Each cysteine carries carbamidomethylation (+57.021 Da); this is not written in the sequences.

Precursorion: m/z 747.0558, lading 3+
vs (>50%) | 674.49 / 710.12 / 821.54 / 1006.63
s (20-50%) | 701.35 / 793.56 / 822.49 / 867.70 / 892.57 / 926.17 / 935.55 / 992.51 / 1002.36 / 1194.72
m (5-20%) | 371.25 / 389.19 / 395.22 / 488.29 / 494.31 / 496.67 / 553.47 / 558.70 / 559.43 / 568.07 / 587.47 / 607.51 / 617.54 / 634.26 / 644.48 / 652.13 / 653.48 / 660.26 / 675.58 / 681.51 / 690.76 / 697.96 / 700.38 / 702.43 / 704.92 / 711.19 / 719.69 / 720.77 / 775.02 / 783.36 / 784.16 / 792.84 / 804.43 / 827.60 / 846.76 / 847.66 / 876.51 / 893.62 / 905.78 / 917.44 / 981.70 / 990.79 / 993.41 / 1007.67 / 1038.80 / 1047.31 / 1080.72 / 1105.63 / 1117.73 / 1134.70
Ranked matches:
1. VHPEEETIGLQNAFSVVELK: very strong
Mods: none
Elemental formula: C100H159N25O33
Error: -3.4 ppm
Bond coverage: 13 of 19
Source protein: Kinase non-catalytic C-lobe domain-containing protein 1 (Kndc1, Q0KK55)
Neutral mass: 2238.146 Da
Order taken from the database: V1-H2, P3-I8
Interpreted peaks:
371.25: y3-H2O
389.19: y3
488.29: y4
553.47: b10 2+
568.07: y10 2+
587.47: y5
617.54: b11 2+
674.49: y6
675.58: y6 isotope
710.12: b13 2+
783.36: b14 2+
821.54: y7
876.51: b16 2+
892.57: y8
893.62: y8 isotope
926.17: b17 2+
935.55: b8
981.70: b18-H2O 2+
990.79: b18 2+
992.51: b9
993.41: b9 isotope
1002.36: y18 2+
1006.63: y9
1007.67: y9 isotope
1047.31: b19 2+
1105.63: b10
1134.70: y10

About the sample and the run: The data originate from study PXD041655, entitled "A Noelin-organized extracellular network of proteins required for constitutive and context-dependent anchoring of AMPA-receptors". Species in the dataset: Mus musculus and Rattus norvegicus. Sample details: method: Orbitrap Elite, nanoLC-MS/MS, CID top-10, positive; genotype: wild type; treatment: affinity purification with anti-GluA1-4 antibody mix. The proteins were cleaved with trypsin. How were the ions fragmented? By CID. The fragment scans are low resolution (about ±0.5 m/z).